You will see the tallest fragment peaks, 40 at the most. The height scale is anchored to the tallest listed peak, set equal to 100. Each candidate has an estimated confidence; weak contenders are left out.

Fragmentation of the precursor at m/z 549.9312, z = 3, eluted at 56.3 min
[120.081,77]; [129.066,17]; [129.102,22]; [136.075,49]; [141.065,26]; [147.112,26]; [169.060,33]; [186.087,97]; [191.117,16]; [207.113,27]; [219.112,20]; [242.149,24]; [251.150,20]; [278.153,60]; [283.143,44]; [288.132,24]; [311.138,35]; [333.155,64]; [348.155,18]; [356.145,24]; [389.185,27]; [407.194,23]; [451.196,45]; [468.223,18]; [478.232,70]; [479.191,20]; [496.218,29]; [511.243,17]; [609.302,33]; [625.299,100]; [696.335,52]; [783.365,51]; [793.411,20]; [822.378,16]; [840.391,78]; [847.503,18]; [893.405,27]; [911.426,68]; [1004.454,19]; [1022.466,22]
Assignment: ANFYLQAGSAFAEMK, secure, 99%
Monoisotopic mass: 1646.7763 Da
Share of listed intensity explained: 83%
Taxon: Homo sapiens
Measured neutral mass: 1646.772 Da
Order not fixed by the main ion series: A1-N2
Peaks accounted for:
ion	m/z
y(5)	625.30
b(2)	186.09
y(8)	840.39
F immonium	120.08
y(4)	478.23
y(9)	911.43
b(3)	333.16
y(2)	278.15
y(6)	696.34
y(7)	783.37
Y immonium	136.08
int. FY-CO	283.14
int. FY	311.14
b(5)	609.30
b(2)-NH3	169.06
b(4)	496.22
y(3)-H2O	389.19
y(1)	147.11
int. LQ	242.15
y(3)	407.19
y(10)-NH3	1022.47
y(1)-H2O	129.10
int. AF	219.11
b(4)-NH3	479.19
int. FAE	348.16
a(4)	468.22
y(10)-H2O++	511.24
int. AG	129.07
y(8)-H2O	822.38
int. AF-CO	191.12

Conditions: Taxonomy: Homo sapiens. MS/MS fragmentation: HCD.